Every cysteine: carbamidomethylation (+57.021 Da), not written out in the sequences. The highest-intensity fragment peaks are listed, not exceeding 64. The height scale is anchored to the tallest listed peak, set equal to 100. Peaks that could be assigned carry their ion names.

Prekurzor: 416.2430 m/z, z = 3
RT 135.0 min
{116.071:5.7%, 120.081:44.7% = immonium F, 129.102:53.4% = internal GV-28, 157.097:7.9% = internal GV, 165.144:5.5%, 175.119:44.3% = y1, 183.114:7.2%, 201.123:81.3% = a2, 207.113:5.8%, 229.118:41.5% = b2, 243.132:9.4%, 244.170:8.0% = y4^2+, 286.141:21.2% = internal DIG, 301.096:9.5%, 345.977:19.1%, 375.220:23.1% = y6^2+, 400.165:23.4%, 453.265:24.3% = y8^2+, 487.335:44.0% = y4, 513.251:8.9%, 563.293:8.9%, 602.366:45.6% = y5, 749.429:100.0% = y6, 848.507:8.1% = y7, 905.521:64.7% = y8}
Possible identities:
1. IDIGVFDALKR (confidence 99%)
Mods: none; Chemical formula: C57H95N15O16; Calculated monoisotopic mass: 1245.7081 Da; Mass error: -0.8 ppm; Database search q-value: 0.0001; Residues whose order the peaks leave open: I1-D2, A8-K10

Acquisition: Protein digestion was performed with trypsin. The spectra were recorded on Q Exactive.